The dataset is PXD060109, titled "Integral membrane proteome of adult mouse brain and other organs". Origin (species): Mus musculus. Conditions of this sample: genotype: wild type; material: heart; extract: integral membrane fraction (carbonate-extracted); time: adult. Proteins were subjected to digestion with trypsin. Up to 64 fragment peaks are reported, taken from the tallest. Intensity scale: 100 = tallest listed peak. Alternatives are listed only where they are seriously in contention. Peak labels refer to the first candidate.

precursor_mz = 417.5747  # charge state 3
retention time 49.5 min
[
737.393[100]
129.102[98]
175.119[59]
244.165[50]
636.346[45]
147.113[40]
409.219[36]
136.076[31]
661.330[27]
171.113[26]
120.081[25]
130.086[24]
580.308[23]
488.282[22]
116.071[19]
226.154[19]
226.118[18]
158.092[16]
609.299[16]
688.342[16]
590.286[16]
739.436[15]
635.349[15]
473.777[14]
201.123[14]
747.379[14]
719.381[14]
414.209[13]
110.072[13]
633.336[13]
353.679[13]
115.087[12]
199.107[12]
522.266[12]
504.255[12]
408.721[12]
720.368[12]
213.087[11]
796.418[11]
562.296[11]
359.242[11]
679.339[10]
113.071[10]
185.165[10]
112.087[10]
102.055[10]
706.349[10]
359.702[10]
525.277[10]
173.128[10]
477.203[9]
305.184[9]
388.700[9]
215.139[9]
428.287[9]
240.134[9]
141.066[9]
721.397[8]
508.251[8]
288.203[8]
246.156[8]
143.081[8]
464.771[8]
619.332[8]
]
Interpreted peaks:
- 147.113: y1
- 244.165: y2
- 428.287: y4
- 739.436: y7
- 129.102: y1-H2O
- 130.086: y1-NH3
- 226.154: y2-H2O
- 473.777: y9-H2O++
- 141.066: b2-H2O
- 706.349: b7-H2O
- 353.679: b7-H2O++
Rank 1: ASKPQPDVALPK
Probability correct: 90%
Modified residues: none | Formula: C56H95N15O17 | Calculated monoisotopic mass: 1249.7030 Da | Explained intensity: 25% | Cleavages seen: 4 of 11 | Species: Mus musculus | Neutral mass: 1249.702 Da | Stretches of unproven order: A1-Q5, P6-V8, A9-L10